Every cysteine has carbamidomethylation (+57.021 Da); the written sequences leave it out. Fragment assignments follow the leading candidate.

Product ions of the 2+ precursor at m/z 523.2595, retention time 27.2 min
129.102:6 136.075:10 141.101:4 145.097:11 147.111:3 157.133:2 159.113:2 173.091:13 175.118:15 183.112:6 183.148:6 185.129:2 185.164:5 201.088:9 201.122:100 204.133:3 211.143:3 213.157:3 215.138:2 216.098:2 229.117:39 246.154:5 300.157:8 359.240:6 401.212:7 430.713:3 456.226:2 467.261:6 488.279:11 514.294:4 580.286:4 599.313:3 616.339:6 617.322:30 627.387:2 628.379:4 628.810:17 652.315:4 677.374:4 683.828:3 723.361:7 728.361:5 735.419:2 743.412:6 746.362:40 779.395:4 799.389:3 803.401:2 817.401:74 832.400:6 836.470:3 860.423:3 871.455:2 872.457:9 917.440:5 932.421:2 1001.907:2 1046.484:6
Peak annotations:
mz,ion
175.118,y1 +R
246.154,y2 +A
359.240,y3 +L
488.279,y4 +E
617.322,y5 +E
746.362,y6 +E
817.401,y7 +A
229.117,b2 +DL
300.157,b3 +A
599.313,y5-H2O
799.389,y7-H2O
201.122,a2
157.133,LA-CO internal
185.129,LA internal
Leading candidate: DLAEEELAR, probability 0.99
Formula: C43H72N12O18 | Mass error: -4.1 ppm | Explained intensity: 61% | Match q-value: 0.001 | Precursor neutral mass: 1044.504 Da | Order taken from the database: D1-L2

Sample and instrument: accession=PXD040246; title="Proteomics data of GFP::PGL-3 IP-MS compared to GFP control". In terms of species, the sample is from Caenorhabditis elegans. Sample conditions: material: embryos; treatment: heat stress (26 °C); extract: GFP-Trap immunoprecipitation. The proteins were cleaved with trypsin. Fragment spectra were generated by HCD and measured on Orbitrap Exploris 480.